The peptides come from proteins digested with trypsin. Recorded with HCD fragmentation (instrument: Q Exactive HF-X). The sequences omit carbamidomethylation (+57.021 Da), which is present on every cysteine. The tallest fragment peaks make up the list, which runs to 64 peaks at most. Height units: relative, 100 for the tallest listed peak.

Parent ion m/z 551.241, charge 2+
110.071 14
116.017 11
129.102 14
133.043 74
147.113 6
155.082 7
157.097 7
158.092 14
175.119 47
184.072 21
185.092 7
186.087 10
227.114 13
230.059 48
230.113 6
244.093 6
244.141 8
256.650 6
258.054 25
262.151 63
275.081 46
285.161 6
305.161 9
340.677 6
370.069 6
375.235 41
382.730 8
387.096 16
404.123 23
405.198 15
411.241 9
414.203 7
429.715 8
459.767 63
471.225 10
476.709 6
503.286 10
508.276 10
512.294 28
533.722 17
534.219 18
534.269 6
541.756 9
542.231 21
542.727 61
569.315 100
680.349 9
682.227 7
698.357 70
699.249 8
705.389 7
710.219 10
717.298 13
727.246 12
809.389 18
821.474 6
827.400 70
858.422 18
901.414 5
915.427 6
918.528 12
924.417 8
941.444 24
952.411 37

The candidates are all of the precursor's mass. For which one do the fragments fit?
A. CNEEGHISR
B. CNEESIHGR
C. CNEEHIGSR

(A)

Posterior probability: 0.99
Explained peaks: 569.32 [y5] | 133.04 [a1] | 827.40 [y7] | 698.36 [y6] | 262.15 [y2] | 542.73 [precursor-NH3++] | 175.12 [y1] | 275.08 [b2] | 375.24 [y3] | 512.29 [y4] | 258.05 [b2-NH3] | 941.44 [y8] | 404.12 [b3] | 542.23 [precursor-H2O++] | 809.39 [y7-H2O] | 387.10 [b3-NH3] | 405.20 [y7-H2O++] | 110.07 [imm. H] | 158.09 [y1-NH3] | 727.25 [b6] | 471.23 [y8++] | 710.22 [b6-NH3] | 680.35 [y6-H2O] | 244.14 [y2-H2O] | 924.42 [y8-NH3] | 699.25 [a6] | 414.20 [y7++] | 285.16 [y5++] | 340.68 [y6-H2O++] | 256.65 [y4++] | 244.09 [int NE]